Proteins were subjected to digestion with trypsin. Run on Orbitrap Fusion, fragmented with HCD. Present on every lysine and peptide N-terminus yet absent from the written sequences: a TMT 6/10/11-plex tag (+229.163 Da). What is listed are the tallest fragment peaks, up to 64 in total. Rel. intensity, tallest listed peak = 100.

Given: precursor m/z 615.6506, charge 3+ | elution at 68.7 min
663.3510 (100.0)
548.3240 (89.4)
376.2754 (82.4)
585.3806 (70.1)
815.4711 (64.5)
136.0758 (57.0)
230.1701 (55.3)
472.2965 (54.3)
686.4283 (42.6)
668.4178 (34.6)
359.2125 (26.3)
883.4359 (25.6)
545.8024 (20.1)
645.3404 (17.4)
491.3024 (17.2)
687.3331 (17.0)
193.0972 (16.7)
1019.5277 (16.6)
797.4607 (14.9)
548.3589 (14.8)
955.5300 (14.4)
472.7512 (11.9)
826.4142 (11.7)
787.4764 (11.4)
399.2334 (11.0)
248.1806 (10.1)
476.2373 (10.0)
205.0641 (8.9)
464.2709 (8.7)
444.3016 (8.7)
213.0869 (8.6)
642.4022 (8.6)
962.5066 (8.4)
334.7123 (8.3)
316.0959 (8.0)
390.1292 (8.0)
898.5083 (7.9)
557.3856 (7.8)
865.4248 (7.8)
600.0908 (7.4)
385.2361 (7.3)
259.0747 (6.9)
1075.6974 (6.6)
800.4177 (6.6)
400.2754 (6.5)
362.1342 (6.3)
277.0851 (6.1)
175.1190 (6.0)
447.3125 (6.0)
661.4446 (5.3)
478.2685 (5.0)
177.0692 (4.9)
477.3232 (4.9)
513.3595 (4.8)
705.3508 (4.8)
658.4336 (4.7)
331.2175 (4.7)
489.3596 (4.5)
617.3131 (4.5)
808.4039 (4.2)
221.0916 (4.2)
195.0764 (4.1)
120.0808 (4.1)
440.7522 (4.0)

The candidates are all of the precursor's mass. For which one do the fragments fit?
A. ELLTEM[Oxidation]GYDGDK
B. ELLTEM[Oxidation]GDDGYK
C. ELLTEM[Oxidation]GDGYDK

A, sequence ELLTEM[Oxidation]GYDGDK.

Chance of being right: 99%
Peaks accounted for: Imm-Y 136.0758; int M[Oxidation]G-CO 177.0692; int GY-CO 193.0972; int M[Oxidation]G 205.0641; int GY 221.0916; tag ion 230.1701; int EM[Oxidation]-H2O 259.0747; int EM[Oxidation] 277.0851; a1 331.2175; b1 359.2125; y1 376.2754; a2 444.3016; b2 472.2965; y2 491.3024; y3 548.3240; a3 557.3856; b3 585.3806; y4-H2O 645.3404; a4 658.4336; y4 663.3510; b4-H2O 668.4178; b4 686.4283; y10++ 687.3331; a5 787.4764; b5-H2O 797.4607; y5-H2O 808.4039; b5 815.4711; y5 826.4142; y6-H2O 865.4248; y6 883.4359; b6-CH4SO 898.5083; b7-CH4SO 955.5300; b6 962.5066; b7 1019.5277